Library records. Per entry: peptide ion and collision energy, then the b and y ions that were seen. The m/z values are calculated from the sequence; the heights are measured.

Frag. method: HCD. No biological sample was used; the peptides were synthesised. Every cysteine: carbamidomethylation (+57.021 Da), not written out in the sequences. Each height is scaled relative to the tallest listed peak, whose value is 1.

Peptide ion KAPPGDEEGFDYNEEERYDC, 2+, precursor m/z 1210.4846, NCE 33
179.048=0.02 = y1,200.139=0.01 = b2,294.075=0.01 = y2,297.192=0.02 = b3,566.293=0.03 = b6
613.240=0.06 = y4,742.282=0.07 = y5,824.378=0.01 = b8,871.325=0.04 = y6,1000.368=0.02 = y7
1062.392=0.14 = y17(2+),1110.919=1.00 = y18(2+),1114.411=0.03 = y8,1143.495=0.02 = b11,1146.437=0.02 = y19(2+)
1277.474=0.08 = y9,1392.501=0.02 = y10

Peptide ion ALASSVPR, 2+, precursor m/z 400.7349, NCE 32
175.119=0.03 = y1,185.128=0.32 = b2,256.166=0.02 = b3,272.172=0.11 = y2,371.240=0.04 = y3
458.272=0.15 = y4,545.304=0.41 = y5,616.341=1.00 = y6,729.425=0.02 = y7

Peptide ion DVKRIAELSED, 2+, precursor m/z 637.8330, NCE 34
134.045=0.29 = y1,215.103=0.21 = b2,263.087=0.26 = y2,342.214=0.04 = b6(2+),343.198=0.09 = b3
350.119=0.26 = y3,406.735=0.20 = b7(2+),463.203=0.07 = y4,463.277=0.24 = b8(2+),499.299=0.23 = b4
506.793=0.26 = b9(2+),530.785=0.06 = y9(2+),571.314=0.34 = b10(2+),580.320=0.16 = y10(2+),612.383=0.13 = b5
683.420=0.31 = b6,812.462=1.00 = b7,925.547=0.50 = b8,932.468=0.10 = y8,1012.579=0.31 = b9
1060.563=0.10 = y9,1141.621=0.06 = b10

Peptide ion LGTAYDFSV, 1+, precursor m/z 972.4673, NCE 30
118.086=0.04 = y1,171.113=0.22 = b2,205.118=0.41 = y2,272.160=1.00 = b3,343.198=0.71 = b4
352.187=0.41 = y3,506.261=0.36 = b5,621.288=0.72 = b6,630.277=0.20 = y5,768.356=0.29 = b7
855.388=0.09 = b8

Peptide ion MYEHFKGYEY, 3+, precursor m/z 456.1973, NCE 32
182.081=1.00 = y1,295.111=0.10 = b2,311.124=0.03 = y2,424.154=0.02 = b3,447.202=0.02 = b7(2+)
472.219=0.19 = y7(2+),536.740=0.06 = y8(2+),561.213=0.10 = b4,618.272=0.11 = y9(2+),659.304=0.10 = y5
708.281=0.07 = b5,806.372=0.12 = y6,893.397=0.03 = b7,943.431=0.08 = y7

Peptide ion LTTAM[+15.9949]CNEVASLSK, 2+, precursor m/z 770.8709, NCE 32
147.113=0.25 = y1,215.139=0.35 = b2,234.145=0.89 = y2,316.187=0.08 = b3,347.229=0.35 = y3
387.224=0.10 = b4,434.261=0.79 = y4,504.245=0.03 = y9(2+),505.298=0.94 = y5,534.259=0.04 = b5
577.763=0.55 = y10(2+),604.366=0.45 = y6,613.281=0.19 = y11(2+),663.805=0.12 = y12(2+),694.290=0.02 = b6
714.329=0.06 = y13(2+),733.409=0.28 = y7,847.452=0.45 = y8,937.375=0.07 = b8,1007.483=1.00 = y9
1036.444=0.03 = b9,1154.518=0.53 = y10,1225.555=0.34 = y11,1326.603=0.28 = y12,1427.651=0.04 = y13

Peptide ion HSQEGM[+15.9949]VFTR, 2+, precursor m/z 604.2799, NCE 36
175.119=0.27 = y1,225.098=1.00 = b2,276.167=0.08 = y2,353.157=0.07 = b3,423.235=0.13 = y3
482.199=0.08 = b4,522.303=0.12 = y4,539.221=0.03 = b5,686.256=0.05 = b6,726.360=0.15 = y6
785.325=0.03 = b7,855.403=0.13 = y7,983.461=0.18 = y8,1070.494=0.32 = y9

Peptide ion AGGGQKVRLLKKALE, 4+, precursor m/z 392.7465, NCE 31
129.066=0.06 = b2,148.060=0.18 = y1,186.087=0.03 = b3,243.109=0.02 = b4,261.145=0.07 = y2
412.935=0.03 = b12(3+),436.614=0.04 = b13(3+),460.277=0.03 = y4,461.633=0.09 = y12(3+),480.640=0.38 = y13(3+)
485.824=0.03 = y8(2+),499.647=1.00 = y14(3+),535.358=0.09 = y9(2+),554.851=0.02 = b11(2+),588.372=0.03 = y5
599.406=0.16 = y10(2+),618.899=0.14 = b12(2+),663.435=0.03 = y11(2+),691.946=0.08 = y12(2+)

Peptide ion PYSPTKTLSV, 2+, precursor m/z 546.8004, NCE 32
118.086=0.16 = y1,205.118=0.37 = y2,261.123=1.00 = b2,348.155=0.63 = b3,373.226=0.08 = y7(2+)
388.203=0.06 = b7(2+),416.742=0.07 = y8(2+),547.345=0.14 = y5,648.393=0.09 = y6,674.351=0.07 = b6
745.445=0.71 = y7,775.398=0.06 = b7,832.477=0.91 = y8,888.483=0.08 = b8,975.515=0.05 = b9
995.541=0.30 = y9

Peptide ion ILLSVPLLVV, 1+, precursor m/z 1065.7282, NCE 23
526.360=0.13 = b5,540.376=1.00 = y5,639.444=0.05 = y6,736.497=0.08 = b7,849.581=0.16 = b8
948.649=0.10 = b9

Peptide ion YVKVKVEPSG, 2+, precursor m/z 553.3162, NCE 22
260.124=0.49 = y3,263.139=0.36 = b2,389.167=0.06 = y4,391.234=0.06 = b3,422.250=1.00 = y8(2+)
471.785=0.16 = y9(2+),472.284=0.17 = b8(2+),490.302=0.11 = b4,515.800=0.25 = b9(2+),616.330=0.20 = y6
715.398=0.40 = y7,717.466=0.11 = b6,843.493=1.00 = y8,846.508=0.42 = b7